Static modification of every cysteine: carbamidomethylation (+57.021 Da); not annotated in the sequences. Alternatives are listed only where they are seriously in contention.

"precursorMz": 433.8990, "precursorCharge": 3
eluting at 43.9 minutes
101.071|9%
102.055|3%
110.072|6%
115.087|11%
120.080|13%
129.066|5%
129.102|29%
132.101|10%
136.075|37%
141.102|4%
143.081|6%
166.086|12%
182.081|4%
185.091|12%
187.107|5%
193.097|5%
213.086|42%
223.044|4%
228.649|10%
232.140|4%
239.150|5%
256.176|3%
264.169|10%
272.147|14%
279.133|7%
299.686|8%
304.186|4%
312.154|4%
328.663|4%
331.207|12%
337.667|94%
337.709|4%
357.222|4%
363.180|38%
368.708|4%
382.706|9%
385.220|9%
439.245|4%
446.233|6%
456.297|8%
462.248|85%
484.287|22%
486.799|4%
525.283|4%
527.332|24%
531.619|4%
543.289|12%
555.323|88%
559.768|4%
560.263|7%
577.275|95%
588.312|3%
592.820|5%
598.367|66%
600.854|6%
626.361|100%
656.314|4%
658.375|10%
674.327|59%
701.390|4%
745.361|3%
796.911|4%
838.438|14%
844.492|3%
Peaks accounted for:
  363.180 y3 +GRM
  462.248 y4 +V
  577.275 y5 +D
  674.327 y6 +P
  337.667 y6++
  745.361 y7 +A
  256.176 b2 +VR
  385.220 b3 +E
  484.287 b4 +V
  555.323 b5 +A
  626.361 b6 +A
  838.438 b8 +PD
  656.314 y6-H2O
  328.663 y6-H2O++
  239.150 b2-NH3
  120.080 b2-NH3++
  357.222 a3
  527.332 a5
  598.367 a6
  115.087 int(AA-CO)
  143.081 int(AA)
  185.091 int(PD-CO)
  213.086 int(PD)
  312.154 int(PDV)
  102.055 imm E
Putative peptide: VREVAAPDVGRM
ID confidence: 0.99
Modifications: none
Chemical formula: C54H94N18O17S
Monoisotopic mass: 1298.6765 Da
Error: -1.0 ppm
Intensity explained: 73%
Bond coverage: 8 of 11
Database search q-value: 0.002
Protein: Flotillin-2 (FLOT2, Q14254)
Species: Homo sapiens
Observed mass: 1298.675 Da
Peptide ends: one end was not made by the enzyme

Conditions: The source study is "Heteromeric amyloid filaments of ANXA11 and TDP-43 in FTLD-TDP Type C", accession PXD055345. The sample was taken from Homo sapiens. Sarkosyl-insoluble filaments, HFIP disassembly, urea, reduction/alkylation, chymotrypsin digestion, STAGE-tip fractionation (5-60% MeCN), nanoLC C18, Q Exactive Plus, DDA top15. Digest: chymotrypsin. Peptides were fragmented with HCD and the spectra were recorded on Q Exactive Plus.